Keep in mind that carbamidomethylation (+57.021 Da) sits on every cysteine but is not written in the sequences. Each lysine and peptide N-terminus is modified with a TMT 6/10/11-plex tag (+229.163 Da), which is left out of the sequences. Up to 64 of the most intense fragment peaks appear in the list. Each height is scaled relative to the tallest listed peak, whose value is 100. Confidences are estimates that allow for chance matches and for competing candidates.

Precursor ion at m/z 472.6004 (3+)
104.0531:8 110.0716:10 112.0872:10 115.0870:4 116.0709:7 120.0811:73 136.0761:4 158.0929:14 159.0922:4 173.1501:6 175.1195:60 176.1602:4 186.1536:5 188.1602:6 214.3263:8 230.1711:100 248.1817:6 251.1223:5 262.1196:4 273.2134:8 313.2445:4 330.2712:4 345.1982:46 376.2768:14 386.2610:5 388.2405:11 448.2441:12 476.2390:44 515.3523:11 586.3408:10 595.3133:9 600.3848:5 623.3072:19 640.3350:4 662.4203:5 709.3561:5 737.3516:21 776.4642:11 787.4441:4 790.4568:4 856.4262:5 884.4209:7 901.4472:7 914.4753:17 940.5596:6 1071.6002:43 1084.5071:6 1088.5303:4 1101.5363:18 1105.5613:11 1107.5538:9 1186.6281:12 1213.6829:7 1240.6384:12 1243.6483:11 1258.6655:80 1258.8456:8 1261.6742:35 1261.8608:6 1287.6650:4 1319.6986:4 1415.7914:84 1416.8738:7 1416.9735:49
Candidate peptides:
1) DMFNFKR, probability 0.99
PTMs: only the fixed ones
Elemental formula: C59[13C]8H104N14[15N]2O15S
Share of listed intensity explained: 57%
Cleavages seen: 6 of 6
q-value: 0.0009
Peak assignments: 230.1711 is tag ion; 1415.7914 is parent; 120.0811 is Imm-F; 175.1195 is y1; 345.1982 is b1; 476.2390 is b2; 1071.6002 is y6; 737.3516 is b4; 623.3072 is b3; 158.0929 is y1-17; 448.2441 is a2; 776.4642 is y4-17; 515.3523 is y2-17; 112.0872 is Imm-R-17; 595.3133 is a3; 104.0531 is Imm-M; 884.4209 is b5; 940.5596 is y5; 709.3561 is a4; 662.4203 is y3-17; 856.4262 is a5

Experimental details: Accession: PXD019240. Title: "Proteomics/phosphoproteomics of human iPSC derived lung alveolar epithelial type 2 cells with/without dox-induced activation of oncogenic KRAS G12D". Derived from Homo sapiens. Experimental condition: strain: iPSC line with NKX2-1 GFP and SFTPC tdTomato reporters; material: iPSC-derived alveolar epithelial type 2 cells; genotype: doxycycline-inducible KRAS G12D in AAVS1; extract: whole proteome; tmt mix: doxycycline vs vehicle. Digest: trypsin. The instrument used was Q Exactive HF-X. Peaks come from MaxQuant's processed lists, in which most multiply charged fragments are given as 1+.